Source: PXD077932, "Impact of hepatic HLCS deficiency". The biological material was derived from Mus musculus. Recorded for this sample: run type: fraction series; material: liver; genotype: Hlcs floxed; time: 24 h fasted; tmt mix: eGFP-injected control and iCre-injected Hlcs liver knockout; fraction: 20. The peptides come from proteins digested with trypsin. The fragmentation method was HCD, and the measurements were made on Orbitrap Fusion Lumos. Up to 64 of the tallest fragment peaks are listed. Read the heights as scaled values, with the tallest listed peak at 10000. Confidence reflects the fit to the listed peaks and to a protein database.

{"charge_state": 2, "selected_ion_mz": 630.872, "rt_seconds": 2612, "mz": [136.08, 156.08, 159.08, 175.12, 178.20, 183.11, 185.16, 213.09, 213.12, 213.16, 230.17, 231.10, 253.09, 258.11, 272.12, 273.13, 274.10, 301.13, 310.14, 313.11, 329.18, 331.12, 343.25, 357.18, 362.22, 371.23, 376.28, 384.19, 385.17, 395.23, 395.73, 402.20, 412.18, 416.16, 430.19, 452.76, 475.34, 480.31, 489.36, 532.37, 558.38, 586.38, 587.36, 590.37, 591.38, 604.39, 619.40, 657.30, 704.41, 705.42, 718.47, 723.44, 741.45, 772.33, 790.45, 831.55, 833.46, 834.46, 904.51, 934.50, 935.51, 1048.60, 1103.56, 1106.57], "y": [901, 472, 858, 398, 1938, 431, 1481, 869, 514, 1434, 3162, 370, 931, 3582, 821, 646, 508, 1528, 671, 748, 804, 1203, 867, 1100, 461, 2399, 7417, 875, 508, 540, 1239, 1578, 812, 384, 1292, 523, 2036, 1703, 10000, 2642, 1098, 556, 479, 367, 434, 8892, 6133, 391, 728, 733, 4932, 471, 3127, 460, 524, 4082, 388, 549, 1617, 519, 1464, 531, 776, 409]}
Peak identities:
159.08: b2
230.17: intact tag
272.12: int(DGV)
274.10: b3
313.11: b4-18
331.12: b4
376.28: y1
402.20: a5
412.18: b5-18
430.19: b5
475.34: y2
532.37: y3
587.36: y10^2+
619.40: y4
718.47: y5
831.55: y6
Candidate: SADGVIVSGVK[+229.1629] [0.99]
Elemental formula: C52[13C]4H98N13[15N]O18
Theoretical neutral mass: 1259.7288 Da
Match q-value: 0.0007
Source protein: Sorting nexin-6 (Snx6, Q6P8X1)
Taxon: Mus musculus
Precursor neutral mass: 1259.729 Da